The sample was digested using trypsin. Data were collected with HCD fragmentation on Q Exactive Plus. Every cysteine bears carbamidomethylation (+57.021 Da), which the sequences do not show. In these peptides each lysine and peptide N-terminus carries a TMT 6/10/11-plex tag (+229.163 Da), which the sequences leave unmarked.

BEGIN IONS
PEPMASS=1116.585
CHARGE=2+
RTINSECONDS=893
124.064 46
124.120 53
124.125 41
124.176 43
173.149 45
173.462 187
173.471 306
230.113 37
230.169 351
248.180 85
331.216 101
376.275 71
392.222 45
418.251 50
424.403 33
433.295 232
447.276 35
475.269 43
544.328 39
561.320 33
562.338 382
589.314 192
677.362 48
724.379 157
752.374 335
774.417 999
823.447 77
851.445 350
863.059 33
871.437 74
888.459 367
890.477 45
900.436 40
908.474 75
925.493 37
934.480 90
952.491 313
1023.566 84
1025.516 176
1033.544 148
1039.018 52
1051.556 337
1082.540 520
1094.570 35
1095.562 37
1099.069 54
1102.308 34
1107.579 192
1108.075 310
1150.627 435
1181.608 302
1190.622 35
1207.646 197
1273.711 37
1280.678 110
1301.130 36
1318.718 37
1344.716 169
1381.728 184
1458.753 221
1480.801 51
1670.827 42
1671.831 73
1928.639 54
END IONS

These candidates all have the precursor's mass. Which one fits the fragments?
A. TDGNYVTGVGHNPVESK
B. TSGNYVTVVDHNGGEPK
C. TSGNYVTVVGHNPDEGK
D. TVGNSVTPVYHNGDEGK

C fits best. b and y ions matched to peaks: 3 for A, 15 for B, 26 for C and 7 for D.

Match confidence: 0.99
Peak labels:
mz,ion
230.17,tag ion
331.22,b1
376.28,y1
418.25,b2
433.30,y2
447.28,a3
475.27,b3
544.33,y3-H2O
561.32,a4
562.34,y3
589.31,b4
677.36,y4
724.38,a5
752.37,b5
774.42,y5
823.45,a6
851.45,b6
871.44,y6-NH3
888.46,y6
900.44,b15(2+)
934.48,b7-H2O
952.49,b7
1023.57,a8
1025.52,y7
1033.54,b8-H2O
1051.56,b8
1082.54,y8
1107.58,p-H2O(2+)
1108.08,p-NH3(2+)
1150.63,b9
1181.61,y9
1190.62,b10-NH3
1207.65,b10
1280.68,y10
1344.72,b11
1381.73,y11
1458.75,b12
1480.80,y12
1670.83,b14
1671.83,b14 M+1